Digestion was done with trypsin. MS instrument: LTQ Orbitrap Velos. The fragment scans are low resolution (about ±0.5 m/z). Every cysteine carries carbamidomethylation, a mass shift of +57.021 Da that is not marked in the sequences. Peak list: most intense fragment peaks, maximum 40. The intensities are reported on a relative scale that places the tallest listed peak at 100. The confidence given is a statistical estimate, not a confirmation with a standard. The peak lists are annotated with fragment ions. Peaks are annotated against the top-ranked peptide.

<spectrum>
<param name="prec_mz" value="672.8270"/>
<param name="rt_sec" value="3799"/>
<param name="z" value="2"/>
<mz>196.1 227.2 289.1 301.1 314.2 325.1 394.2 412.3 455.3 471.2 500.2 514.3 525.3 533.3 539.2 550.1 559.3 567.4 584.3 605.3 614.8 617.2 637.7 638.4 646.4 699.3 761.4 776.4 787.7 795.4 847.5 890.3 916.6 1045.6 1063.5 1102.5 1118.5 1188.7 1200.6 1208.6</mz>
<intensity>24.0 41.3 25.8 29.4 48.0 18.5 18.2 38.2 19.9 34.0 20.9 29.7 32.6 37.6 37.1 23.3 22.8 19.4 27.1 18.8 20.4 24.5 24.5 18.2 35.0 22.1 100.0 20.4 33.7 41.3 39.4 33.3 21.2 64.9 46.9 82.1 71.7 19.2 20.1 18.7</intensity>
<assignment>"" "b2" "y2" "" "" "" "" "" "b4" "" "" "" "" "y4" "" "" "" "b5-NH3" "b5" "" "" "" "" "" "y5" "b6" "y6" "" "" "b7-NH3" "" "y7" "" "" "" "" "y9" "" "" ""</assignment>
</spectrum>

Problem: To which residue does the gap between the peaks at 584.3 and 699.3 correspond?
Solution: Delta = 115.0; match: aspartate (D) (residue mass 115.0).

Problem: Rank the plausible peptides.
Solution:
1. ILNNEDLDENR (prob. 99%)

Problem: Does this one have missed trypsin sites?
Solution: Missed cleavages: none.

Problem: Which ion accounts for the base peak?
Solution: Ion: y6. m/z: 761.4. Corresponds to the last 6 residues (DLDENR), charge 1+.

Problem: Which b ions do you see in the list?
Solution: b2, b4, b5 and b6.